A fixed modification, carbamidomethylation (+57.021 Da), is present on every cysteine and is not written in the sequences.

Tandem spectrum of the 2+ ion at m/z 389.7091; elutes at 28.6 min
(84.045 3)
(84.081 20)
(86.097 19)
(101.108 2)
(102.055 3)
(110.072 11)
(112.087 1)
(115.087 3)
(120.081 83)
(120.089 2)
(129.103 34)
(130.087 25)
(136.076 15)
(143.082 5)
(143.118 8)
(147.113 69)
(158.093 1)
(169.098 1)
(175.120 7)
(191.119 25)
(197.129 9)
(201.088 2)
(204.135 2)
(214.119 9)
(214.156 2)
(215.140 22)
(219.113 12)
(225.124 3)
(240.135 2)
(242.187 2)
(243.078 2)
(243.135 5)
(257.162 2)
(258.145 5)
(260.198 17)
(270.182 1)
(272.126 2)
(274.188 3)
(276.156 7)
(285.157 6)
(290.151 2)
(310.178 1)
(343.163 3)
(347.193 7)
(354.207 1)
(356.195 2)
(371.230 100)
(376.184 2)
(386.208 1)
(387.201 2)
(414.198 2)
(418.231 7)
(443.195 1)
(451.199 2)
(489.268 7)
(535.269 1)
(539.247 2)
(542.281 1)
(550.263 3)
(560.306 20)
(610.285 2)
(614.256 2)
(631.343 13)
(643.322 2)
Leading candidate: FAAAAAEK, very high
Error: +2.0 ppm
Intensity explained: 58%
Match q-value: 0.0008
Protein match: Aldose 1-epimerase (101741280, A0A8R2AIQ5)
Location: 347-354
Protein's organism: Bombyx mori
Neutral mass: 777.404 Da
Order not fixed by the main ion series: none
Fragment assignments: imm E-H2O = 84.045; imm K-NH3 = 84.081; imm K = 101.108; imm E = 102.055; internal AA-CO = 115.087; imm F = 120.081; y1-H2O+ = 129.103; y1-NH3+ = 130.087; internal AA = 143.082; y1+ = 147.113; a2+ = 191.119; internal AE = 201.088; internal AAA = 214.119; b2+ = 219.113; y2-H2O+ = 258.145; internal AAE = 272.126; y2+ = 276.156; internal AAAA = 285.157; b3+ = 290.151; internal AAAE = 343.163; y3+ = 347.193; y4+ = 418.231; y5+ = 489.268; y6+ = 560.306; y7+ = 631.343

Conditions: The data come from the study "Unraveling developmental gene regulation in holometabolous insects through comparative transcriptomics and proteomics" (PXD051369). The sample derives from Bombyx mori. Sample conditions: material: whole animal; time: pupa, day 3 post-pupation; stage: pupa. The peptides come from proteins digested with trypsin. Fragment spectra were generated by HCD and measured on Orbitrap Exploris 480.